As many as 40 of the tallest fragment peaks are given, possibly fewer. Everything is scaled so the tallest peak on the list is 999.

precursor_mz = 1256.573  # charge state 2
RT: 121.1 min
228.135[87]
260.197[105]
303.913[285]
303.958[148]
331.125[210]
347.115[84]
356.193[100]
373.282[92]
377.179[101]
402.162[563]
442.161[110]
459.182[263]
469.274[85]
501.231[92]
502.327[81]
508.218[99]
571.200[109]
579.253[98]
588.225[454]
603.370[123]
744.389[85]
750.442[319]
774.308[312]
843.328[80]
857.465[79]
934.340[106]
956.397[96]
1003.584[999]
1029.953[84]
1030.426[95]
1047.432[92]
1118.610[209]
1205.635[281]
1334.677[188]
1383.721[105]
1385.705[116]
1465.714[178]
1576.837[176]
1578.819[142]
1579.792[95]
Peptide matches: {"[+42.0106]-SSNAGEWC[+57.0215]LMESDPGVFTELIK": 0.99}
Modified residues: acetylation on the N-terminus and carbamidomethylation on C8; Chemical formula: C109H166N26O38S2; Monoisotopic mass: 2511.1298 Da; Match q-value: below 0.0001; Taxon: Mus musculus; Precursor neutral mass: 2511.131 Da; Stretches of unproven order: S1-N3, P14-V16, I21-K22
Peak identities:
m/z 260.197: y2
m/z 331.125: b3
m/z 347.115: internal WC[+57.0215]
m/z 373.282: y3
m/z 402.162: b4
m/z 442.161: b5-NH3
m/z 459.182: b5
m/z 502.327: y4
m/z 571.200: b6-NH3
m/z 588.225: b6
m/z 603.370: y5
m/z 750.442: y6
m/z 774.308: b7
m/z 934.340: b8
m/z 1003.584: y9
m/z 1047.432: b9
m/z 1118.610: y10
m/z 1205.635: y11
m/z 1334.677: y12
m/z 1465.714: y13
m/z 1578.819: y14

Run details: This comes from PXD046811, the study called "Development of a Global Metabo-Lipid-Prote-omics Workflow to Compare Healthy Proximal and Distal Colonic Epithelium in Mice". This sample is of Mus musculus origin. MTBE/MeOH/NH4Cl extraction; protein pellet lysed in urea, reduced, alkylated, trypsin digested, C18 desalted; nanoLC Q Exactive HF-X, DDA, positive mode. Recorded for this sample: genotype: wild type; health: healthy. The enzyme used for digestion was trypsin. Fragmentation was carried out by HCD, with Q Exactive HF-X as the instrument.